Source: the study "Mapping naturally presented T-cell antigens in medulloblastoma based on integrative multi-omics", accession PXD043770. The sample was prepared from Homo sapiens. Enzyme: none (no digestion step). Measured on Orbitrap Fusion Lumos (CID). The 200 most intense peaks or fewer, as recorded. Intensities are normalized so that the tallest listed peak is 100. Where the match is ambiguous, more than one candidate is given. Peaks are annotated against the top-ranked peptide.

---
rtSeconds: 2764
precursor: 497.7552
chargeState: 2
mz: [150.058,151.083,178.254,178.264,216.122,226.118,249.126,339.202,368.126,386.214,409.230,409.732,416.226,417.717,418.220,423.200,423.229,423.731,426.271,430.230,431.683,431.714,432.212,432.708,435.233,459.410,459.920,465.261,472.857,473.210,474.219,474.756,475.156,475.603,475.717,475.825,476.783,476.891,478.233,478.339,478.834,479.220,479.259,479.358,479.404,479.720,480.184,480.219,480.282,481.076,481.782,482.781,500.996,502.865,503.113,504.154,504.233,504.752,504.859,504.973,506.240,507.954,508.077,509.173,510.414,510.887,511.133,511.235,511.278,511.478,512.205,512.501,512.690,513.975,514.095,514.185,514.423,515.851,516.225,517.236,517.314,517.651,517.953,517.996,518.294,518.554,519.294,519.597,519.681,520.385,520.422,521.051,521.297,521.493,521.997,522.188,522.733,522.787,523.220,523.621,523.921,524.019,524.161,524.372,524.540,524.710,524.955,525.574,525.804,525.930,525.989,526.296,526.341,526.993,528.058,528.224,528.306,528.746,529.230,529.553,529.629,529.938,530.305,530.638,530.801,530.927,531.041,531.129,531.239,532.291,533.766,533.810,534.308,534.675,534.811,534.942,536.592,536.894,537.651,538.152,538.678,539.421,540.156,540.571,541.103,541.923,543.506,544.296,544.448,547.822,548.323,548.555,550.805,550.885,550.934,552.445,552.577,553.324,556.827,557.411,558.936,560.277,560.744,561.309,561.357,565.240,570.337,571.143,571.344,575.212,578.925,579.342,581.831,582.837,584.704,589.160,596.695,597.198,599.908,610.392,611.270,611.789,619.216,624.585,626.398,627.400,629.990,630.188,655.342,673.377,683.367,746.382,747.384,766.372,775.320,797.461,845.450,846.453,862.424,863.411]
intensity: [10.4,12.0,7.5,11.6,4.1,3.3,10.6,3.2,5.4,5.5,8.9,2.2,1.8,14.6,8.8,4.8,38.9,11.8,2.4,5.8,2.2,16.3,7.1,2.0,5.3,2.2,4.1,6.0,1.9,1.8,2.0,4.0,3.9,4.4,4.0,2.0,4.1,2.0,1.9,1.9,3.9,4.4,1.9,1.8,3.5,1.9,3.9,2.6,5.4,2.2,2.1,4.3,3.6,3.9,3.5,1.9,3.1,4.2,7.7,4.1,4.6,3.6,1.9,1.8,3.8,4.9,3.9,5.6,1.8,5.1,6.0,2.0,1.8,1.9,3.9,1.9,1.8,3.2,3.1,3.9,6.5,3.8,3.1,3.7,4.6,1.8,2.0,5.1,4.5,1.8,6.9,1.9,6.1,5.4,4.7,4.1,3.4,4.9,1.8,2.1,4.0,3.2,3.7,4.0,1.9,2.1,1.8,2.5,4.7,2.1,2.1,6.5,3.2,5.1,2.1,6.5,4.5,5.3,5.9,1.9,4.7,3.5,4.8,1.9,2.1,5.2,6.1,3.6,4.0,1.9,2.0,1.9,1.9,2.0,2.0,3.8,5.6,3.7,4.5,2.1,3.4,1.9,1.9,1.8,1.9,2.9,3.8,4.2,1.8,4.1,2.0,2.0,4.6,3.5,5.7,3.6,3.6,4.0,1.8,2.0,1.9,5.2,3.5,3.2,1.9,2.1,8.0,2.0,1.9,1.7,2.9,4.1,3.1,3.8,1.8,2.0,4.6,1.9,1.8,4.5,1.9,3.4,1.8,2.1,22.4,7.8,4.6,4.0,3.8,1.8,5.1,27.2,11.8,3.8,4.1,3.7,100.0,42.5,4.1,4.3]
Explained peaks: y1 = 150.06 | y2 = 249.13 | y5 = 560.28 | b4 = 435.23 | b5 = 532.29 | b7 = 746.38 | b8 = 845.45 | b8++ = 423.23 | b8++ 13C = 423.73 | b7 13C = 747.38 | b8 13C = 846.45
Potential peptides: {"SPIHPDVVM": 0.65}